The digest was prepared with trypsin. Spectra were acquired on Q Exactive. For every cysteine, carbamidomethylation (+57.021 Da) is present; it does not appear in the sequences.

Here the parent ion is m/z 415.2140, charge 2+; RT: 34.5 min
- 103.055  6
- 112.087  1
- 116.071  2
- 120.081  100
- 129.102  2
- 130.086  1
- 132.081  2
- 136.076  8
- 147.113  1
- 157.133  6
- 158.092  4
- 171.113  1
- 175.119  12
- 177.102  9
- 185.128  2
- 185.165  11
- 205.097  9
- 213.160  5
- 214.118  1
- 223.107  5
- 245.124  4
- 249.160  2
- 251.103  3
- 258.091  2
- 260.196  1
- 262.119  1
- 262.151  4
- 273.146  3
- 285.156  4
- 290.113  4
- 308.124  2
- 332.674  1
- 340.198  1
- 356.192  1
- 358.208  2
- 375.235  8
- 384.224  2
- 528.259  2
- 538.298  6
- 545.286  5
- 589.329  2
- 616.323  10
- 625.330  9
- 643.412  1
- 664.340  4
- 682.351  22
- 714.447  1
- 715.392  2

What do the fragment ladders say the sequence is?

A neutral mass of 828.413 Da follows from the precursor at m/z 415.2140 with charge 2+.

Reading the y ions from the C-terminus, with water plus a proton (19.018) as the start:
y1 175.119: +156.101 = R
y2 262.151: +87.032 = S
y3 375.235: +113.084 = L/I
y4 538.298: +163.063 = Y
y5 625.330: +87.032 = S
y6 682.351: +57.021 = G
What remains between the final y ion and the whole peptide (MH+)? 147.07 = F

This spectrum was matched to FGSYLSR, which has a computed mass of 828.413 Da. These steps cannot tell L from I.

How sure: 0.99
Annotation: imm R-NH3 at 112.087, imm F at 120.081, imm Y at 136.076, y(1)-NH3 at 158.092, y(1) at 175.119, a(2) at 177.102, b(2) at 205.097, int. SY-CO at 223.107, y(2)-NH3 at 245.124, int. SY at 251.103, y(2) at 262.151, int. GSY-H2O at 290.113, int. GSY at 308.124, y(6)-H2O 2+ at 332.674, y(3)-NH3 at 358.208, y(3) at 375.235, y(4) at 538.298, y(5) at 625.330, y(6)-H2O at 664.340, y(6) at 682.351